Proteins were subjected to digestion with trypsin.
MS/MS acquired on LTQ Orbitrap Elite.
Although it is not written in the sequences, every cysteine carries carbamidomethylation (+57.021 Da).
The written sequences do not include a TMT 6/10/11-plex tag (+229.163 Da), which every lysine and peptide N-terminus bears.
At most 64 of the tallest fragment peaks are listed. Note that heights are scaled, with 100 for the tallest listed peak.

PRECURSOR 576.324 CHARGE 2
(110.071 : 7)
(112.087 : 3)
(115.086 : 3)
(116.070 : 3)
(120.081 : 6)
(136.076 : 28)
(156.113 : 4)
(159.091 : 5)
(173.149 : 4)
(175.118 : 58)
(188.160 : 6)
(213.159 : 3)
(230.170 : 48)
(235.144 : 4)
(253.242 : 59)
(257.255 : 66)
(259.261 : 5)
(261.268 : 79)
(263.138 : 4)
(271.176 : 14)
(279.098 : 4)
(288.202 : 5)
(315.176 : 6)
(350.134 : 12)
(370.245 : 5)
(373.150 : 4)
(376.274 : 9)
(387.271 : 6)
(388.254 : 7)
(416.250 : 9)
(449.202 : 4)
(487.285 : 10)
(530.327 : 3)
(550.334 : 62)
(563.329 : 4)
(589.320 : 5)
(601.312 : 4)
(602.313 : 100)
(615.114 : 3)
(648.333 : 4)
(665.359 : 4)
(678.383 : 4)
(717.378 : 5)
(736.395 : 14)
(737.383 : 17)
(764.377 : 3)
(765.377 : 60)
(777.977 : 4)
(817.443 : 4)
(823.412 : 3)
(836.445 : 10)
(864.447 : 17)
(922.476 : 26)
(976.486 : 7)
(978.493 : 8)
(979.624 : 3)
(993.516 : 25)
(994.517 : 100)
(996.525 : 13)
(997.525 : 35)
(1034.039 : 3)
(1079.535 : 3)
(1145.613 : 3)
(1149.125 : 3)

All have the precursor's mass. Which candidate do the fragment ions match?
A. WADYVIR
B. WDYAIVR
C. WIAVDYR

A
Matches among the b and y ions: 11 for A, 5 for B and 3 for C.

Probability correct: 0.99
Fragment assignments:
b3	602.313
y4	550.334
b4	765.377
y1	175.118
tag ion	230.170
immonium Y	136.076
b5	864.447
a4	737.383
y6	736.395
y2-NH3	271.176
internal ADY	350.134
b2	487.285
a5	836.445
b1	416.250
a1	388.254
y3	387.271
immonium W	159.091
y2	288.202
y3-NH3	370.245
y5	665.359
internal ADYV	449.202
y5-NH3	648.333
immonium R-NH3	112.087